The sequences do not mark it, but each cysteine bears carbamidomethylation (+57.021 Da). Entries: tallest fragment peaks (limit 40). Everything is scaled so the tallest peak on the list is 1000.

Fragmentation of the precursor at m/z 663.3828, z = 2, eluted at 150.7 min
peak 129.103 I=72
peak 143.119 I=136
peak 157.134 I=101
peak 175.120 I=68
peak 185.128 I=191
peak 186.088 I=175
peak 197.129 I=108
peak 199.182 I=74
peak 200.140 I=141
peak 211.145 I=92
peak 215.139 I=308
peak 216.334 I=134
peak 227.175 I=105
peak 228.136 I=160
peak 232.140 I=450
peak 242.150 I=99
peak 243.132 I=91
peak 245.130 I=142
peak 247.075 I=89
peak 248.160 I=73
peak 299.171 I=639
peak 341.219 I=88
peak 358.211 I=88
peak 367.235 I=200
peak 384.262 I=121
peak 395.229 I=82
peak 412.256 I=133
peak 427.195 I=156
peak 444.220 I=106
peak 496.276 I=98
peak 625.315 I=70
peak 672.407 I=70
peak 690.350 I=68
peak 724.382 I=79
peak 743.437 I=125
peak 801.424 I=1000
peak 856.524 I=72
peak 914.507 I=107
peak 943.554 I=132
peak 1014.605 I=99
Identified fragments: 175.120 [y1]; 232.140 [y2]; 444.220 [y4]; 801.424 [y7]; 914.507 [y8]; 185.128 [b2]; 299.171 [b3]; 412.256 [b4]; 427.195 [y4-NH3]; 395.229 [b4-NH3]; 157.134 [a2]; 384.262 [a4]; 186.088 [internal AN]; 199.182 [internal LL-CO]; 200.140 [internal NL-CO]; 211.145 [internal LP]; 227.175 [internal LL]; 228.136 [internal NL]; 245.130 [internal PF]; 341.219 [internal NLL]; 358.211 [internal LPF]
Candidate: LANLLPFLPDGR
ID confidence: 0.99
Modifications: none | Formula: C62H100N16O16 | Mass error: +0.5 ppm | Backbone bonds with an ion: 7 of 11 | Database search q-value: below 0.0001 | Protein: Probable protein kinase UbiB (ubiB, B4EWD1) | Precursor neutral mass: 1324.751 Da
Apparently also in the isolation window: GIAAASLAAILEAR, 2+, precursor 663.89. Ions: 242.150 [b3]; 672.407 [y6]; 743.437 [y7]; 856.524 [y8]; 943.554 [y9]

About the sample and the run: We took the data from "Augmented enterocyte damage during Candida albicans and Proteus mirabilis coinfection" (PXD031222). Species listed for the study: Candida albicans and Proteus mirabilis HI4320. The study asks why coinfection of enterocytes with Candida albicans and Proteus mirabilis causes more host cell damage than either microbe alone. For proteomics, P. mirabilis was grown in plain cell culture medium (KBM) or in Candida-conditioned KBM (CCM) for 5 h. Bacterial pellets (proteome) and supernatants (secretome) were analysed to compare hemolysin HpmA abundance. Recorded for this sample: strain: HI4320; medium: KBM cell culture medium; treatment: none (unconditioned medium); time: 5 h. Proteolytic enzyme: trypsin. What were the spectra measured on? Q Exactive HF.